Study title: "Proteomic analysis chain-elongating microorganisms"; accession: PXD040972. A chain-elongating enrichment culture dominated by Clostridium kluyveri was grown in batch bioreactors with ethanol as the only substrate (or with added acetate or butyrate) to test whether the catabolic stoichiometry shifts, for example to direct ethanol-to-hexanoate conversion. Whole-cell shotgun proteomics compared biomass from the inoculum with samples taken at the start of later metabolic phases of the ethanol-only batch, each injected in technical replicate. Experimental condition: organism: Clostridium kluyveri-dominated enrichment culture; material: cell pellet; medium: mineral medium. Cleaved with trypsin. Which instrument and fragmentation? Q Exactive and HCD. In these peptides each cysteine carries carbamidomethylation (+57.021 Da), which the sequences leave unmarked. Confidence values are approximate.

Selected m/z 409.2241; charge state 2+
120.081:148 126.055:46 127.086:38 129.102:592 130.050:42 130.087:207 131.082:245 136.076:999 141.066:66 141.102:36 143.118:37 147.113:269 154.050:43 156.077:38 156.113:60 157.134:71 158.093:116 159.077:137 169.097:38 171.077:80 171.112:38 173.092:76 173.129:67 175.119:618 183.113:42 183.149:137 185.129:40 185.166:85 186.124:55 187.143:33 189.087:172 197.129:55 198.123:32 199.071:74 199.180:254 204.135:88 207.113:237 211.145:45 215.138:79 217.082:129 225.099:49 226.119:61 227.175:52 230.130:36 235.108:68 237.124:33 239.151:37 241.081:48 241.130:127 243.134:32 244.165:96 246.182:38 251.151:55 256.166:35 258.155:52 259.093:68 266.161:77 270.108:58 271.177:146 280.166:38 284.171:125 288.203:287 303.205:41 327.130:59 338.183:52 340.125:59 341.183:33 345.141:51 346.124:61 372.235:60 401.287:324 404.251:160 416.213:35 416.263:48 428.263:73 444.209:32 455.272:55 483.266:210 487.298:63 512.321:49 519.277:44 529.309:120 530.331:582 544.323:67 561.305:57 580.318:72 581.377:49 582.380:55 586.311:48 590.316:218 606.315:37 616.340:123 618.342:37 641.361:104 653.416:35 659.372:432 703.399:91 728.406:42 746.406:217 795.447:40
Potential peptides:
* ASEEIIR (near certain, 99%)
Cleavages seen: 6 of 6 | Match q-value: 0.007
Matched peaks: a2 = 131.082, b2-H2O = 141.066, y1-NH3 = 158.093, b2 = 159.077, y1 = 175.119, b3-H2O = 270.108, y2-NH3 = 271.177, y2 = 288.203, internal SEE = 346.124, y3 = 401.287, y4-H2O = 512.321, y4 = 530.331, y5-H2O = 641.361, y5 = 659.372, y6 = 746.406